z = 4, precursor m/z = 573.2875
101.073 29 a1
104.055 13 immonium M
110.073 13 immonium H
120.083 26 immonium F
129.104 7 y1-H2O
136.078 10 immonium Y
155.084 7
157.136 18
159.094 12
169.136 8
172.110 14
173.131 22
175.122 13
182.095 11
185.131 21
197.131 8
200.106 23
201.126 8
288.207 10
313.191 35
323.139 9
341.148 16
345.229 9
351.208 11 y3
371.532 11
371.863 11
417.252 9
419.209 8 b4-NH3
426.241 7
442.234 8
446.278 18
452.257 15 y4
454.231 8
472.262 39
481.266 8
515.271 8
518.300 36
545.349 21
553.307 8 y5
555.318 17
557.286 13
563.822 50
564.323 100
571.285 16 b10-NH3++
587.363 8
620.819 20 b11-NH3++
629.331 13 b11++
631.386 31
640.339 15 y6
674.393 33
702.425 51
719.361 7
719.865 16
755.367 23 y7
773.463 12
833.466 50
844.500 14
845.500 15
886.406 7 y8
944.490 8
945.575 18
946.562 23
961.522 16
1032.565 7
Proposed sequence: QGIHPEYHPVVFMDSTTGFK - fairly confident, 90%
Modifications: none | Elemental formula: C105H152N26O30S | Calculated monoisotopic mass: 2289.0888 Da | Explained intensity: 20% | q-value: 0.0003 | Protein: Large ribosomal subunit protein bL31B (rpmE2, A0A2R7ZVL2) | Protein positions: 3-22 | Organism: Carnobacterium divergens | Order not shown by the fragments: Q1-V11, G18-K20
Apparently also in the isolation window: LAQMAITELR (2+, m/z 573.33): y1 at 175.122, b2 at 185.131, y2 at 288.207, b3 at 313.191, y3 at 417.252, b5 at 515.271, y4 at 518.300, y5 at 631.386, y6 at 702.425, y7 at 833.466, y8 at 961.522, y9 at 1032.565

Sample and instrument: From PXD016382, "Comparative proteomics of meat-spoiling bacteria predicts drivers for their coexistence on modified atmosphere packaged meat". Experimental condition: material: bacterial cells; medium: meat simulation medium; time: exponential growth phase. The protease used was trypsin. Fragmentation: HCD; instrument: Q Exactive HF-X.